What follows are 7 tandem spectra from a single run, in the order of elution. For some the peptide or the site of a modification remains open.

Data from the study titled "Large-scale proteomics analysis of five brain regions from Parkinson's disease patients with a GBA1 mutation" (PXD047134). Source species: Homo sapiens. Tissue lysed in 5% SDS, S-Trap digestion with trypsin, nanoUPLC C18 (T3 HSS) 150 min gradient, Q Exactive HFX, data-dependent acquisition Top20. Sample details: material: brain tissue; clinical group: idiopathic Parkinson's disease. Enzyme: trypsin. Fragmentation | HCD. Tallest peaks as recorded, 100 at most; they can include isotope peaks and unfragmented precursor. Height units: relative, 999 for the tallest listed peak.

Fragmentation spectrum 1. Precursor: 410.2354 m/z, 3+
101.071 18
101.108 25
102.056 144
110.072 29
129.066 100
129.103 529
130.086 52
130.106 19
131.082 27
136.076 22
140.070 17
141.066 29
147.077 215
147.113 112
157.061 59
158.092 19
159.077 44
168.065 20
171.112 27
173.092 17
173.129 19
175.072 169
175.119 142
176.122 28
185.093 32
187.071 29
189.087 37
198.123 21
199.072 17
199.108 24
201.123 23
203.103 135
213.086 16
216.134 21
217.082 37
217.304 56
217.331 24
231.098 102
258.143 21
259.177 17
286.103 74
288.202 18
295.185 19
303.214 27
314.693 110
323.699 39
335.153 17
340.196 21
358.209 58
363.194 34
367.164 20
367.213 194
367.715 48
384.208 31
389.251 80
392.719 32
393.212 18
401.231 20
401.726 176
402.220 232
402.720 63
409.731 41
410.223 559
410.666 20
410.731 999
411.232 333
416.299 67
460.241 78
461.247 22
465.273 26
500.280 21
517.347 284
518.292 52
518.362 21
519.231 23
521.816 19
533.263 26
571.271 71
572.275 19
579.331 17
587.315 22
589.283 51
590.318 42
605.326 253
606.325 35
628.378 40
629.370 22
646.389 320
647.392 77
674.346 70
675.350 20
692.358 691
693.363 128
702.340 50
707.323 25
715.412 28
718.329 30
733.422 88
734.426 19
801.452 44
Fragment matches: y1 at 147.113 | y2 at 303.214 | y3 at 416.299 | y8 2+ at 465.273 | y9 2+ at 521.816 | b2 at 187.071 | y1-H2O at 129.103 | y1-NH3 at 130.086 | a1 at 102.056 | a2 at 159.077 | K immonium at 101.108 | y1-H2O iso1 at 130.106
Best match: EGILSPSELRK
Match confidence: 0.70
Could also be: -

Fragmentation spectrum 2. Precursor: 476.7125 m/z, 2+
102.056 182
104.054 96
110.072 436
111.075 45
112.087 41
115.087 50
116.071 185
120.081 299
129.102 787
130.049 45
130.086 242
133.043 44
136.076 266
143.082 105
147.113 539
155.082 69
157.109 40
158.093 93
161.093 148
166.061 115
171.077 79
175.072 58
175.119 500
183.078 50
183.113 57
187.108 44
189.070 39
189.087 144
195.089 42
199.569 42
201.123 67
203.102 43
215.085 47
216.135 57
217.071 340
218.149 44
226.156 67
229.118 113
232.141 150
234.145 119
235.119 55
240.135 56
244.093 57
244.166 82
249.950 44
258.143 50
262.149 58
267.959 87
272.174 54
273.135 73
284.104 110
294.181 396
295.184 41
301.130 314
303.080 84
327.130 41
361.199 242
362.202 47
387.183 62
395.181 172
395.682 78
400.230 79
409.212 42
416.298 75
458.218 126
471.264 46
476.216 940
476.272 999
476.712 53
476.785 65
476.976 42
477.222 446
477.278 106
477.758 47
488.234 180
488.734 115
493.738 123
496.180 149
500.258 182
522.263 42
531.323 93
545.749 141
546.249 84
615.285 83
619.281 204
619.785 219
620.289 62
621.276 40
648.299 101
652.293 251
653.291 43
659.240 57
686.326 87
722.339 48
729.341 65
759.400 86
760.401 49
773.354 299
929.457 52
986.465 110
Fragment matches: y1 at 147.113 | y2 at 294.181 | y3 at 409.212 | y6 at 652.293 | y7 2+ at 395.181 | b2 at 301.130 | b6 at 659.240 | y1-H2O at 129.102 | y1-NH3 at 130.086 | a2 at 273.135 | p 2+ at 476.712 | int(GGE) at 244.093 | E immonium at 102.056 | H immonium at 110.072 | F immonium at 120.081 | Y immonium at 136.076 | H immonium iso1 at 111.075 | y2 iso1 at 295.184 | y7 2+ iso1 at 395.682 | y6 iso1 at 653.291
Best match: YHGGEDFK
Match confidence: 0.95
Could also be: -

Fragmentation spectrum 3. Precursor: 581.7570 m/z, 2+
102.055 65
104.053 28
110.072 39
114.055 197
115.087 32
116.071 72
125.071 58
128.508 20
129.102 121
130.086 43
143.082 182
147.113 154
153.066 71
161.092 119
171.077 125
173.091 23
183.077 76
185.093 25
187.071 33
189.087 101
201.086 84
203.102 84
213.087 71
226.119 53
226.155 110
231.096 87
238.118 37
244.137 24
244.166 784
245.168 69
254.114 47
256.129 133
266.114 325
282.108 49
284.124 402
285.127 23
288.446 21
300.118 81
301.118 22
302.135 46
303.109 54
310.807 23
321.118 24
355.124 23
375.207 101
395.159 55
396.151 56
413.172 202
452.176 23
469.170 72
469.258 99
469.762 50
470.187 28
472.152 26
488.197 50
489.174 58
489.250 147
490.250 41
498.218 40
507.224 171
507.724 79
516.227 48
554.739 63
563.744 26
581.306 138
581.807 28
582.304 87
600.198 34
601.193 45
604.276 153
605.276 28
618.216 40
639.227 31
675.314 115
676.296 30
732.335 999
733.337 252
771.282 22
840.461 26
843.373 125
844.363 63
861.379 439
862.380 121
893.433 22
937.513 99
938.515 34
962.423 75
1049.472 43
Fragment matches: y1 at 147.113 | y8 at 861.379 | y9 at 962.423 | y10 at 1049.472 | b1 at 114.055 | b2 at 201.086 | b3 at 302.135 | y1-H2O at 129.102 | y1-NH3 at 130.086 | y8-H2O at 843.373 | y8-NH3 at 844.363 | y10-H2O 2+ at 516.227 | b2-H2O at 183.077 | b3-H2O at 284.124 | a2 at 173.091 | E immonium at 102.055 | M immonium at 104.053 | b3-H2O iso1 at 285.127 | y8 iso1 at 862.380
Best match: [Acetyl]-ASTPMGNEGEK
Match confidence: 0.90
Could also be: -

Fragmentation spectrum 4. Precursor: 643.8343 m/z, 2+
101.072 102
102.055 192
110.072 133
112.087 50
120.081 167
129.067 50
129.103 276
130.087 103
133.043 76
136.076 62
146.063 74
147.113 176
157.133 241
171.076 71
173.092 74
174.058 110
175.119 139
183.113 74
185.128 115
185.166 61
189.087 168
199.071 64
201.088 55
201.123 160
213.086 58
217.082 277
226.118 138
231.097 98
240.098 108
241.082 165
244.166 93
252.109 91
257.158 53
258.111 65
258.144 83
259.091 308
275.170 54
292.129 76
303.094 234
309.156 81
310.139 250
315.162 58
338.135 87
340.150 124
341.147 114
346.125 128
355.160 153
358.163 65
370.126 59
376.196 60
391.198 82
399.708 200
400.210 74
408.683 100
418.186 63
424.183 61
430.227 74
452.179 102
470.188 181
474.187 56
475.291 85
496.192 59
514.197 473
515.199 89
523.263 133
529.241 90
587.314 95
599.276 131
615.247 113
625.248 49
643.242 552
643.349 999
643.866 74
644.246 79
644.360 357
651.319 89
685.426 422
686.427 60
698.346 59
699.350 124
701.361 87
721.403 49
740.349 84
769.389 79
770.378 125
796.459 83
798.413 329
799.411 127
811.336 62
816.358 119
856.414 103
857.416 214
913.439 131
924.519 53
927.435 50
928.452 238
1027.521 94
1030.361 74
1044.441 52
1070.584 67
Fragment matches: y1 at 147.113 | y2 at 275.170 | y4 at 475.291 | y6 at 685.426 | y9 at 1070.584 | b2 at 217.082 | b3 at 346.125 | b4 at 474.187 | y1-H2O at 129.103 | y1-NH3 at 130.087 | y2-NH3 at 258.144 | y7-NH3 at 796.459 | y8-NH3 at 924.519 | b2-H2O at 199.071 | a2 at 189.087 | Q immonium at 101.072 | E immonium at 102.055 | y6 iso1 at 686.427
Best match: SEEQQPLSLQK
Match confidence: 0.99
Could also be: -
Probable second peptide in the scan: EEVASAVSSSYR [z=2] - y1 at 175.119 | b2 at 259.091 | b3 at 358.163 | y5 at 599.276 | y6 at 698.346 | y7 at 769.389 | y8 at 856.414

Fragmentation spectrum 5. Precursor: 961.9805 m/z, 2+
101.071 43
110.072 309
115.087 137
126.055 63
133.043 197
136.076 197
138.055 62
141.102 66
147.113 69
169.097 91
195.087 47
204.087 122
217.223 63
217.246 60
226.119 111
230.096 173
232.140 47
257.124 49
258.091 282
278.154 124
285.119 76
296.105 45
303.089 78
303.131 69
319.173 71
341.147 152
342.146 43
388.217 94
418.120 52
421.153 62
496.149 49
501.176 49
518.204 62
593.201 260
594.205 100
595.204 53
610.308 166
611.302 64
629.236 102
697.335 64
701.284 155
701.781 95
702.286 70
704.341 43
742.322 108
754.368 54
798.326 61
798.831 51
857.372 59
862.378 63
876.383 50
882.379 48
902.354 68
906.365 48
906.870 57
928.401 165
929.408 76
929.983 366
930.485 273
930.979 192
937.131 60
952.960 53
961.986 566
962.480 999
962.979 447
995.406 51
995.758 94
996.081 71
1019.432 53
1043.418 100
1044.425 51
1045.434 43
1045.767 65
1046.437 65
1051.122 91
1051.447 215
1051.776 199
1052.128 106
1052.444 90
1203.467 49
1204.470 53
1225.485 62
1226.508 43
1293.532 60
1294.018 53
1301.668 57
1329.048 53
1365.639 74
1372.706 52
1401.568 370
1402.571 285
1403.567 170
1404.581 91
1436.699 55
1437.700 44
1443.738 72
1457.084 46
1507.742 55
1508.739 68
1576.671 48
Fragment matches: y1 at 147.113 | y2 at 278.154 | y12 at 1436.699 | y13 at 1507.742 | y13 2+ at 754.368 | b4 at 303.131 | y11-CH4SO at 1301.668 | y12-CH4SO at 1372.706 | y13-CH4SO at 1443.738 | b4-H2O at 285.119 | p-CH4SO 2+ at 929.983 | p-H2O 2+ at 952.960 | Q immonium at 101.071 | p-CH4SO 2+ iso1 at 930.485 | p-CH4SO 2+ iso2 at 930.979 | y12 iso1 at 1437.700 | y13 iso1 at 1508.739
Best match: SGTGIAAMSVM[Oxidation]RPEQIMK
Match confidence: 0.55
Could also be: SGTGIAAM[Oxidation]SVMRPEQIMK 0.35
Too few site-determining ions to place the modification firmly.

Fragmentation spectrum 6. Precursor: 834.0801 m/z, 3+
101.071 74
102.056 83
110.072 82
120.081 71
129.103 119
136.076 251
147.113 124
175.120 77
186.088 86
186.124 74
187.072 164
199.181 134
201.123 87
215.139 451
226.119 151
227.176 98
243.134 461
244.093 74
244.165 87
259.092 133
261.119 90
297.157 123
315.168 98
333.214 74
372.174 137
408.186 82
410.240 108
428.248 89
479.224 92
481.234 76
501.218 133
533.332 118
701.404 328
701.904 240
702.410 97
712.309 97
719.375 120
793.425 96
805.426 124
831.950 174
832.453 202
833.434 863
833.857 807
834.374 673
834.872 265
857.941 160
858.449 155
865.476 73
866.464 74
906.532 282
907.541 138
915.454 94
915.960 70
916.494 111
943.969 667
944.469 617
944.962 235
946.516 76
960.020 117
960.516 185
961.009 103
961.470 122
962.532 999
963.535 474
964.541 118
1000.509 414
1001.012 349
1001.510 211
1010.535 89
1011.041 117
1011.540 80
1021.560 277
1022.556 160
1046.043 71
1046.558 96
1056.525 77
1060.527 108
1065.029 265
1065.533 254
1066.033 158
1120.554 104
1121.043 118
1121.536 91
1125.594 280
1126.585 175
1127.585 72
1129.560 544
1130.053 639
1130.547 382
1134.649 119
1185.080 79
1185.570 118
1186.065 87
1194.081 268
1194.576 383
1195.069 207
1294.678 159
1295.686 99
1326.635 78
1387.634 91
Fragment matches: y7 at 832.453 | y8 at 946.516 | y14 2+ at 793.425 | y15 2+ at 857.941 | y16 2+ at 915.454 | y17 2+ at 943.969 | y18 2+ at 1000.509 | y19 2+ at 1065.029 | y20 2+ at 1129.560 | y21 2+ at 1194.081 | b2 at 243.134 | b3 at 372.174 | b4 at 501.218 | b21 2+ at 1185.080 | y19-NH3 2+ at 1056.525 | y20-H2O 2+ at 1120.554 | a2 at 215.139 | E immonium at 102.056 | H immonium at 110.072 | F immonium at 120.081 | y15 2+ iso1 at 858.449 | y16 2+ iso1 at 915.960 | y17 2+ iso1 at 944.469 | y18 2+ iso1 at 1001.012 | y18 2+ iso2 at 1001.510 | y19 2+ iso1 at 1065.533 | y19 2+ iso2 at 1066.033 | y20 2+ iso1 at 1130.053 | y20 2+ iso2 at 1130.547 | y21 2+ iso1 at 1194.576 | y21 2+ iso2 at 1195.069
Best match: IEEELGDEARFAGHNFRNPSVL
Match confidence: 0.99
Could also be: -
Probable second peptide in the scan: LINSLYPPGQEPIPK [z=2] - y1 at 147.113 | b2 at 227.176 | y2 at 244.165 | b4 at 428.248 | y8 at 865.476 | y9 at 962.532 | y10 at 1125.594

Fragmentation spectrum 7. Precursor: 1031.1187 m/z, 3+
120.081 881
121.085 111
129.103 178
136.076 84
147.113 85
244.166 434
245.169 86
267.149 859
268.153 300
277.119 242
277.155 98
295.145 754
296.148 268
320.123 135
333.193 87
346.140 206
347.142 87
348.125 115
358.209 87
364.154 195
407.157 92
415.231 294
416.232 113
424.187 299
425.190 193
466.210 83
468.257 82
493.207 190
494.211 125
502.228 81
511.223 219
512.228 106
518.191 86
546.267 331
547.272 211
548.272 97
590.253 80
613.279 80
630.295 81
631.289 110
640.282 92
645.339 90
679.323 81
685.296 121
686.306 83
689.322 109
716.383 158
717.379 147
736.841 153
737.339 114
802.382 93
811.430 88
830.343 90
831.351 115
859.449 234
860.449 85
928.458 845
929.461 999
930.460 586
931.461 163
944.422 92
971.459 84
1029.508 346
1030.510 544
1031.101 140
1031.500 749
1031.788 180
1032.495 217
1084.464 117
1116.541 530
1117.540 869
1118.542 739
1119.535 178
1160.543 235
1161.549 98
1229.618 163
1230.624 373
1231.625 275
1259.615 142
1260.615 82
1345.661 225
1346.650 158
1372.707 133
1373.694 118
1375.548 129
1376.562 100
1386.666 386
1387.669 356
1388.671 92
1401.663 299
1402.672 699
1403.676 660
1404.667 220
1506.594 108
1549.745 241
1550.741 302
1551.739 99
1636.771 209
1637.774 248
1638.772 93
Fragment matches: y1 at 147.113 | y2 at 333.193 | y8 at 1084.464 | y10 at 1375.548 | y11 at 1506.594 | b4 at 468.257 | b7 at 811.430 | b8 at 971.459 | b11 2+ at 679.323 | b12 2+ at 736.841 | y1-H2O at 129.103 | Y immonium at 136.076 | b12 2+ iso1 at 737.339 | y10 iso1 at 1376.562
Best match: RVPDITEC[Carbamidomethyl]KEEDIMC[Carbamidomethyl]MYEAEMQWK
Match confidence: 0.90
Could also be: -